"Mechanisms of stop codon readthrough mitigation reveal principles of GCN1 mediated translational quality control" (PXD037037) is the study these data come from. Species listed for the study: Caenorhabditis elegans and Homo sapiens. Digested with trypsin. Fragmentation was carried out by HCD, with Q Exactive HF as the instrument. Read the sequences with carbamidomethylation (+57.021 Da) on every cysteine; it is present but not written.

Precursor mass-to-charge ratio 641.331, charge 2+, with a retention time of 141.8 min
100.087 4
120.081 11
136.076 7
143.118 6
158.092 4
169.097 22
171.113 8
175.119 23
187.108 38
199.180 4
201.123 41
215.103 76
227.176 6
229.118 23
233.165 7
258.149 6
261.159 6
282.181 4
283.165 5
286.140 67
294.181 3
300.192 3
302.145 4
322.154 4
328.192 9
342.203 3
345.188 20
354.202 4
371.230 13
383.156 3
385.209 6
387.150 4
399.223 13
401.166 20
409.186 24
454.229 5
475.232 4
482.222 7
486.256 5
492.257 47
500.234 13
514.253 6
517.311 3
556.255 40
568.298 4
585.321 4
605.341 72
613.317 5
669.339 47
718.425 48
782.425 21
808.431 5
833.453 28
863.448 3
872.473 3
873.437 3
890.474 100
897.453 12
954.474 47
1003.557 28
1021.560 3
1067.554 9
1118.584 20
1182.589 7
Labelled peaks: 175.119 = y1 +R; 322.154 = y2 +M[+15.9949]; 409.186 = y3 +S; 556.255 = y4 +F; 669.339 = y5 +L; 782.425 = y6 +I; 897.453 = y7 +D; 954.474 = y8 +G; 1067.554 = y9 +I; 1182.589 = y10 +D; 215.103 = b2 +VD; 385.209 = b4 +IG; 500.234 = b5 +D; 613.317 = b6 +I; 158.092 = y1-NH3; 345.188 = y3-CH4SO; 492.257 = y4-CH4SO; 605.341 = y5-CH4SO; 718.425 = y6-CH4SO; 833.453 = y7-CH4SO; 890.474 = y8-CH4SO; 1003.557 = y9-CH4SO; 1118.584 = y10-CH4SO; 482.222 = b5-H2O; 187.108 = a2; 300.192 = a3; 585.321 = a6; 286.140 = internal DIG; 342.203 = internal DIL; 399.223 = internal IGDI; 401.166 = internal DIGD; 120.081 = imm(F)
Plausible peptides:
#1 VDIGDILFSM[+15.9949]R, 99%
Monoisotopic mass: 1280.6435 Da; Protein match: Large ribosomal subunit protein uL16 (rpl-10L, Q09533); Residues: 129-139; Organism: Caenorhabditis elegans; Precursor neutral mass: 1280.647 Da